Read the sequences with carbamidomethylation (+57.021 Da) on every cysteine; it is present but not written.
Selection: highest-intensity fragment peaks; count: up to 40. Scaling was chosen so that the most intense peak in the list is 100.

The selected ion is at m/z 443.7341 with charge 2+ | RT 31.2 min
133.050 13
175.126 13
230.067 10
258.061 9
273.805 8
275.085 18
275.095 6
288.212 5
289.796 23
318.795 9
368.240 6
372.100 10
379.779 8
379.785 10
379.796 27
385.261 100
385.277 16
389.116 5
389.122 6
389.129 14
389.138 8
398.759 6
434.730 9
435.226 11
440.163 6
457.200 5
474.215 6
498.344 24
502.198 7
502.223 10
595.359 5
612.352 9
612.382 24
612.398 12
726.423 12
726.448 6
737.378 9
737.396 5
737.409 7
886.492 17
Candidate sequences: {"CNNIPIR": "99%"}
Elemental formula: C36H63N13O11S; Monoisotopic mass: 885.4491 Da; Precursor error: +5.2 ppm; Cleavages seen: 6 of 6; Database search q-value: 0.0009; Organism: Amphibalanus amphitrite; Residues whose order the peaks leave open: none
Identified fragments: y1 = 175.126; b2-NH3 = 258.061; b2 = 275.085; y2 = 288.212; y3-NH3 = 368.240; b3-NH3 = 372.100; y3 = 385.261; b3 = 389.122; precursor-H2O^2+ = 434.730; precursor-NH3^2+ = 435.226; a4 = 474.215; y4 = 498.344; b4 = 502.198; y5-NH3 = 595.359; y5 = 612.382; y6 = 726.423

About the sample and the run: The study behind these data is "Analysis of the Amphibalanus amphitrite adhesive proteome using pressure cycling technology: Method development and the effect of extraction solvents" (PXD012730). Organism of origin: Amphibalanus amphitrite. Gummy glue peeled from barnacle baseplates; pressure-cycling extraction with various solvents, reduction/alkylation, pressure-assisted LysC then trypsin digestion, SPE desalting; C18 reversed-phase nanoLC-MS/MS on TripleTOF 5600+ with 140 min gradient. Sample details: material: adhesive (gummy glue). Proteins were proteolysed with trypsin. Instrument used: TripleTOF 5600.